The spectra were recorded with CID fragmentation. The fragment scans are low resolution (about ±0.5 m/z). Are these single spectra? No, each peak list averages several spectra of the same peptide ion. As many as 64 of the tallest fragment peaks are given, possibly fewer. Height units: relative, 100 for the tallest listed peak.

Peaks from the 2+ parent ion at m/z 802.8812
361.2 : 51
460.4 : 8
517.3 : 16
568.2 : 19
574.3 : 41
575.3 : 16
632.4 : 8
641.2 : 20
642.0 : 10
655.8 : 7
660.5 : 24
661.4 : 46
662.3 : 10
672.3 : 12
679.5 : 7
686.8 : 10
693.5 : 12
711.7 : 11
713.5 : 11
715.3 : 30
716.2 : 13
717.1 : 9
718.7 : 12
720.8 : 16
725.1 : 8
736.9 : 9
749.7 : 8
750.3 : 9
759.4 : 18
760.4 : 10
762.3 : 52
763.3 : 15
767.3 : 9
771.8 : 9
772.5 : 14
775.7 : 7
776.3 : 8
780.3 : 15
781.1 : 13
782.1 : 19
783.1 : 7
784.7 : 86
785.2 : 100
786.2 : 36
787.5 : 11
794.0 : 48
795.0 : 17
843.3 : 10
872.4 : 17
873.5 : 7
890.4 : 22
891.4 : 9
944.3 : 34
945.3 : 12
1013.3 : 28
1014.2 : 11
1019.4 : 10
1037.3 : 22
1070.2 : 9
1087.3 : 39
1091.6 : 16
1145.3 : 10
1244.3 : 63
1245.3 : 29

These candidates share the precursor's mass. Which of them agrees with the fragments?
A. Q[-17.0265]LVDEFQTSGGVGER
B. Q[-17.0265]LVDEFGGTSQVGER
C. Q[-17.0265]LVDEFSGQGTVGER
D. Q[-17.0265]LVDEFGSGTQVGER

Choice A, Q[-17.0265]LVDEFQTSGGVGER. b and y ions matched: 15 for A, 11 for B, 9 for C and 10 for D.

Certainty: 0.99
Fragment ions:
361.2	y3
517.3	y5
574.3	y6
661.4	y7
762.3	y8
890.4	y9
568.2	b5
715.3	b6
843.3	b7
944.3	b8
872.4	y9-H2O
632.4	y12-H2O 2+
794.0	parent-H2O 2+
575.3	y6 M+1
662.3	y7 M+1
716.2	b6 M+1
763.3	y8 M+1
873.5	y9-H2O M+1
891.4	y9 M+1
945.3	b8 M+1